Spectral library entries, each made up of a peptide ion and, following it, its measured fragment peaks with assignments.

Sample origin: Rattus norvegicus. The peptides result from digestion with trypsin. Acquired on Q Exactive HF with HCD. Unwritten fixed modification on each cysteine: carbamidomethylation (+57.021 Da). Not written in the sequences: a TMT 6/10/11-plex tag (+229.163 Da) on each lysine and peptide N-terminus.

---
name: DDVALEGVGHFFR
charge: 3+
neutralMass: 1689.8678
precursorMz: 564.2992
ms2:
  - m_z: 102.056
    I: 25
    label: "imm(E)"
  - m_z: 110.072
    I: 27
    label: "imm(H)"
  - m_z: 120.081
    I: 12
    label: "imm(F)"
  - m_z: 136.076
    I: 3
  - m_z: 157.096
    I: 2
    label: "int GV"
  - m_z: 158.092
    I: 3
    label: "y1-NH3"
  - m_z: 167.092
    I: 6
    label: "int GH-CO"
  - m_z: 175.119
    I: 18
    label: "y1"
  - m_z: 176.159
    I: 3
  - m_z: 187.144
    I: 4
  - m_z: 195.088
    I: 6
    label: "int GH"
  - m_z: 214.119
    I: 10
    label: "int GVG"
  - m_z: 215.140
    I: 4
    label: "int LE-CO"
  - m_z: 216.820
    I: 5
  - m_z: 216.849
    I: 26
  - m_z: 216.879
    I: 4
  - m_z: 230.170
    I: 38
    label: "tag ion"
  - m_z: 233.132
    I: 4
  - m_z: 243.133
    I: 5
    label: "int LE"
  - m_z: 248.181
    I: 6
  - m_z: 262.086
    I: 14
  - m_z: 266.153
    I: 3
  - m_z: 303.661
    I: 9
    label: "y4(2+)"
  - m_z: 304.167
    I: 3
  - m_z: 304.305
    I: 5
  - m_z: 313.246
    I: 3
  - m_z: 314.216
    I: 3
  - m_z: 322.188
    I: 9
    label: "y2"
  - m_z: 329.239
    I: 4
  - m_z: 332.172
    I: 10
    label: "y5(2+)"
  - m_z: 336.199
    I: 5
  - m_z: 342.154
    I: 5
    label: "int GHF"
  - m_z: 343.257
    I: 4
  - m_z: 376.275
    I: 27
  - m_z: 381.705
    I: 3
    label: "y6(2+)"
  - m_z: 393.221
    I: 8
  - m_z: 401.985
    I: 3
  - m_z: 408.732
    I: 3
  - m_z: 410.211
    I: 6
    label: "y7(2+)"
  - m_z: 410.718
    I: 4
  - m_z: 434.739
    I: 10
  - m_z: 446.124
    I: 2
  - m_z: 452.230
    I: 3
    label: "y3-NH3"
  - m_z: 457.733
    I: 4
  - m_z: 458.225
    I: 4
  - m_z: 459.241
    I: 17
  - m_z: 460.226
    I: 30
    label: "b2"
  - m_z: 464.793
    I: 3
  - m_z: 465.734
    I: 6
    label: "y8-H2O(2+)"
  - m_z: 466.740
    I: 35
  - m_z: 467.735
    I: 3
  - m_z: 468.772
    I: 8
  - m_z: 469.258
    I: 20
    label: "y3"
  - m_z: 470.255
    I: 7
  - m_z: 472.303
    I: 3
  - m_z: 474.734
    I: 4
    label: "y8(2+)"
  - m_z: 489.360
    I: 6
  - m_z: 490.318
    I: 15
  - m_z: 513.344
    I: 3
  - m_z: 530.319
    I: 5
  - m_z: 531.286
    I: 3
    label: "y9(2+)"
  - m_z: 543.993
    I: 11
  - m_z: 546.330
    I: 3
  - m_z: 547.341
    I: 100
  - m_z: 558.313
    I: 3
  - m_z: 559.293
    I: 42
    label: "b3"
  - m_z: 572.326
    I: 32
  - m_z: 587.323
    I: 5
  - m_z: 602.335
    I: 8
    label: "a4"
  - m_z: 606.315
    I: 10
    label: "y4"
  - m_z: 627.857
    I: 3
  - m_z: 629.325
    I: 3
  - m_z: 630.331
    I: 89
    label: "b4"
  - m_z: 646.309
    I: 3
    label: "y5-NH3"
  - m_z: 646.411
    I: 40
  - m_z: 663.338
    I: 50
    label: "y5"
  - m_z: 670.359
    I: 4
  - m_z: 671.394
    I: 31
  - m_z: 688.374
    I: 10
  - m_z: 715.418
    I: 9
    label: "a5"
  - m_z: 734.913
    I: 7
  - m_z: 742.425
    I: 3
  - m_z: 743.413
    I: 34
    label: "b5"
  - m_z: 759.483
    I: 9
  - m_z: 762.398
    I: 8
    label: "y6"
  - m_z: 768.421
    I: 3
  - m_z: 785.440
    I: 37
  - m_z: 819.428
    I: 37
    label: "y7"
  - m_z: 844.472
    I: 4
  - m_z: 868.465
    I: 5
  - m_z: 872.450
    I: 10
    label: "b6"
  - m_z: 873.473
    I: 5
  - m_z: 929.480
    I: 21
    label: "b7"
  - m_z: 930.472
    I: 12
    label: "y8-H2O"
  - m_z: 932.472
    I: 19
  - m_z: 948.468
    I: 26
    label: "y8"
  - m_z: 970.597
    I: 4
  - m_z: 1045.552
    I: 4
  - m_z: 1061.557
    I: 4
    label: "y9"
  - m_z: 1062.565
    I: 5
    label: "y9 iso1"
Match confidence: 99%

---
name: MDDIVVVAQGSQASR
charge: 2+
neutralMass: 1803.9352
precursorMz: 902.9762
ms2:
  - m_z: 100.273
    I: 4
  - m_z: 100.327
    I: 23
  - m_z: 100.336
    I: 7
  - m_z: 100.383
    I: 21
  - m_z: 100.439
    I: 5
  - m_z: 101.071
    I: 6
    label: "imm(Q)"
  - m_z: 107.967
    I: 11
  - m_z: 110.072
    I: 10
  - m_z: 120.081
    I: 5
  - m_z: 136.076
    I: 10
  - m_z: 138.055
    I: 70
  - m_z: 144.066
    I: 13
  - m_z: 167.034
    I: 7
  - m_z: 168.066
    I: 40
  - m_z: 173.150
    I: 4
  - m_z: 175.120
    I: 24
    label: "y1"
  - m_z: 175.157
    I: 4
  - m_z: 186.076
    I: 31
  - m_z: 204.065
    I: 5
  - m_z: 204.087
    I: 100
  - m_z: 215.055
    I: 4
  - m_z: 230.170
    I: 59
    label: "tag ion"
  - m_z: 248.181
    I: 29
  - m_z: 262.151
    I: 4
    label: "y2"
  - m_z: 273.116
    I: 4
  - m_z: 273.213
    I: 4
  - m_z: 274.092
    I: 29
  - m_z: 292.102
    I: 10
  - m_z: 301.209
    I: 5
  - m_z: 304.298
    I: 11
  - m_z: 333.216
    I: 6
    label: "a1"
  - m_z: 361.213
    I: 11
    label: "b1"
  - m_z: 366.141
    I: 14
  - m_z: 376.277
    I: 30
  - m_z: 407.164
    I: 6
  - m_z: 473.330
    I: 4
  - m_z: 476.238
    I: 30
    label: "b2"
  - m_z: 494.248
    I: 4
  - m_z: 529.316
    I: 5
  - m_z: 573.357
    I: 4
  - m_z: 591.266
    I: 78
    label: "b3"
  - m_z: 605.301
    I: 6
    label: "y6"
  - m_z: 644.396
    I: 5
  - m_z: 668.370
    I: 4
  - m_z: 704.352
    I: 27
    label: "b4"
  - m_z: 716.398
    I: 5
  - m_z: 727.426
    I: 5
  - m_z: 733.369
    I: 5
    label: "y7"
  - m_z: 760.424
    I: 5
  - m_z: 774.451
    I: 9
  - m_z: 781.445
    I: 4
  - m_z: 781.951
    I: 6
  - m_z: 784.464
    I: 5
  - m_z: 803.419
    I: 38
    label: "b5"
  - m_z: 804.408
    I: 33
    label: "y8"
  - m_z: 805.401
    I: 7
  - m_z: 807.104
    I: 4
  - m_z: 813.468
    I: 4
  - m_z: 813.958
    I: 11
  - m_z: 814.449
    I: 9
  - m_z: 839.467
    I: 4
  - m_z: 848.945
    I: 10
  - m_z: 860.457
    I: 5
  - m_z: 862.455
    I: 5
  - m_z: 867.449
    I: 6
  - m_z: 870.465
    I: 20
  - m_z: 870.795
    I: 7
  - m_z: 870.971
    I: 28
  - m_z: 871.460
    I: 42
  - m_z: 874.483
    I: 13
  - m_z: 875.497
    I: 16
  - m_z: 880.456
    I: 6
  - m_z: 881.158
    I: 12
  - m_z: 881.475
    I: 12
  - m_z: 881.802
    I: 4
  - m_z: 882.147
    I: 4
  - m_z: 885.483
    I: 9
  - m_z: 886.472
    I: 4
  - m_z: 893.469
    I: 6
  - m_z: 893.971
    I: 24
    label: "parent-H2O(2+)"
  - m_z: 895.456
    I: 11
  - m_z: 896.807
    I: 4
  - m_z: 915.489
    I: 7
  - m_z: 918.496
    I: 4
  - m_z: 1001.557
    I: 15
    label: "b7"
  - m_z: 1002.545
    I: 29
    label: "y10"
  - m_z: 1072.600
    I: 6
    label: "b8"
  - m_z: 1077.545
    I: 6
  - m_z: 1101.607
    I: 22
    label: "y11"
  - m_z: 1201.639
    I: 4
  - m_z: 1207.578
    I: 5
  - m_z: 1214.688
    I: 33
    label: "y12"
  - m_z: 1216.656
    I: 5
  - m_z: 1276.169
    I: 4
  - m_z: 1278.619
    I: 4
  - m_z: 1329.716
    I: 19
    label: "y13"
  - m_z: 1444.734
    I: 11
    label: "y14"
  - m_z: 1627.905
    I: 5
  - m_z: 1646.815
    I: 6
  - m_z: 1647.831
    I: 18
Match confidence: 99%